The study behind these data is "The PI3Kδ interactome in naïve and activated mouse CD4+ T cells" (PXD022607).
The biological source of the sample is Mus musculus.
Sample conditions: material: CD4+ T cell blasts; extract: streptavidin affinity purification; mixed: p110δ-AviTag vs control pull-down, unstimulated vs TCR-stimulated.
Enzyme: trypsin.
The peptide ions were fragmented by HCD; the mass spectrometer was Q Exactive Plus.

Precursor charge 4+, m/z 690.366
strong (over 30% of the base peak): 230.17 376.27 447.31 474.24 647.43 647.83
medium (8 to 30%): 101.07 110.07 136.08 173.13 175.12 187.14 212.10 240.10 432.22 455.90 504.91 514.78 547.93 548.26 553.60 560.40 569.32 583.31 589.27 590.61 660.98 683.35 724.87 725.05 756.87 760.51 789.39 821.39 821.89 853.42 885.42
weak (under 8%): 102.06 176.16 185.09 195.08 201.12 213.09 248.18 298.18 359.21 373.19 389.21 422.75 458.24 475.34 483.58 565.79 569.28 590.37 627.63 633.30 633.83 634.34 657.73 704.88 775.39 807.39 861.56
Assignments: 101.07 is immonium Q; 102.06 is immonium E; 110.07 is immonium H; 173.13 is int IS-CO; 201.12 is int IS; 230.17 is intact tag; 359.21 is b1; 373.19 is b4++; 376.27 is y1; 389.21 is b8+++; 432.22 is b9+++; 447.31 is y2; 455.90 is b10+++; 458.24 is b6++; 474.24 is b2; 504.91 is b11+++; 514.78 is b7++; 547.93 is b12+++; 548.26 is b12+++ iso1; 560.40 is y3; 583.31 is b8++; 589.27 is b3; 590.61 is b13+++; 633.30 is b14+++; 647.43 is y4; 647.83 is b9++; 683.35 is b10++; 756.87 is b11++; 760.51 is y5; 821.39 is b12++; 821.89 is b12++ iso1; 861.56 is y6; 885.42 is b13++
Best match: [TMT6plex]-EDDRVAIHEAM[Oxidation]EQQTISIAK[TMT6plex] [99%]
Mods: a TMT 6/10/11-plex tag on the N-terminus, oxidation on M11 and a TMT 6/10/11-plex tag on K20
Chemical formula: C111[13C]8H198N30[15N]2O40S
Monoisotopic mass: 2757.4373 Da
Matched intensity: 75%
Backbone bonds with an ion: 18 of 19
Taxon: Mus musculus
Measured neutral mass: 2757.435 Da
Order not shown by the fragments: V5-A6